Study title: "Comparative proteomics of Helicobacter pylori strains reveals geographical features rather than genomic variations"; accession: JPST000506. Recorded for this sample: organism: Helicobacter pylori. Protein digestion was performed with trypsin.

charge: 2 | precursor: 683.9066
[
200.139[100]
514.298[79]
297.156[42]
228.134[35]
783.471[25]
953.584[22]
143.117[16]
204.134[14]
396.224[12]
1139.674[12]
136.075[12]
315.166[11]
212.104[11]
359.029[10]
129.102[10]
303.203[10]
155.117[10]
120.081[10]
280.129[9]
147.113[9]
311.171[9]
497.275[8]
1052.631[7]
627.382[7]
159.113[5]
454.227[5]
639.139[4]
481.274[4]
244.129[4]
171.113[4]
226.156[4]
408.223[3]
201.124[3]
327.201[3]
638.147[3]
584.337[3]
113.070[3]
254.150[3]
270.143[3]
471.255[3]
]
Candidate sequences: {"[Carbamidomethyl]-GLSVGIVGLPNVGK": 0.70}
Identified fragments: a2 at 200.139, y5 at 514.298, b3-H2O at 297.156, b2 at 228.134, y8 at 783.471, y10 at 953.584, int. GI-CO at 143.117, y2 at 204.134, b4-H2O at 396.224, y12 at 1139.674, b3 at 315.166, int. PN at 212.104, y1-H2O at 129.102, y3 at 303.203, y1 at 147.113, int. PNV at 311.171, y5-NH3 at 497.275, y6 at 627.382, int. SVG at 244.129, int. GI at 171.113, int. LS at 201.124, int. GIVG at 327.201, b6 at 584.337, b5 at 471.255